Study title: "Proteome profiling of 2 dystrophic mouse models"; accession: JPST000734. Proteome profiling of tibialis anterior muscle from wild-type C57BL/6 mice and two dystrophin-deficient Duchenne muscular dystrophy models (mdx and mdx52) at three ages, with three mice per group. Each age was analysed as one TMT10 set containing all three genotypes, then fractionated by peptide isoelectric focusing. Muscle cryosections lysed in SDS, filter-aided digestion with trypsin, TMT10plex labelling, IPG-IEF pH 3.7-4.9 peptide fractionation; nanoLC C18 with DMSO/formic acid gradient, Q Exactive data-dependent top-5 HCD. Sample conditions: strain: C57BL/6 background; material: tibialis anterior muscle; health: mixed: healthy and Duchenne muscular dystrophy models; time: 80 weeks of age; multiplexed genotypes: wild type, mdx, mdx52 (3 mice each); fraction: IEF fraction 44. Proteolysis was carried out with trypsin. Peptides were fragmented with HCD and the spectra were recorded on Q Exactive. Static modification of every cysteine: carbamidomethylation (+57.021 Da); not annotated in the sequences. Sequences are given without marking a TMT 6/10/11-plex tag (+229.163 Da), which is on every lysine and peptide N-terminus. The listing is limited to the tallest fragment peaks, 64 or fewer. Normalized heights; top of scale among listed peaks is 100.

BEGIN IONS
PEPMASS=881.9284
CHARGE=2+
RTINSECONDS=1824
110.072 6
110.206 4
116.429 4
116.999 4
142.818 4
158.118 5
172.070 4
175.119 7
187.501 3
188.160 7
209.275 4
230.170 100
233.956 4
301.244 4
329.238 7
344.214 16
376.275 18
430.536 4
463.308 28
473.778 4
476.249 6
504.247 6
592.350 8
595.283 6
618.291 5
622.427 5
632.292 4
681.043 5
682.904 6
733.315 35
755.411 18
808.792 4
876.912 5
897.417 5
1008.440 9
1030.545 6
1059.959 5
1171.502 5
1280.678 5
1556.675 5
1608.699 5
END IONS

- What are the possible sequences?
  NCNDFQYESK (confidence 99%)

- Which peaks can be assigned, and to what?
  230.17,whole tag
344.21,b1
376.28,y1
463.31,y2
476.25,a2
504.25,b2
592.35,y3
618.29,b3
733.32,b4
755.41,y4
1008.44,b6
1030.55,y6
1171.50,b7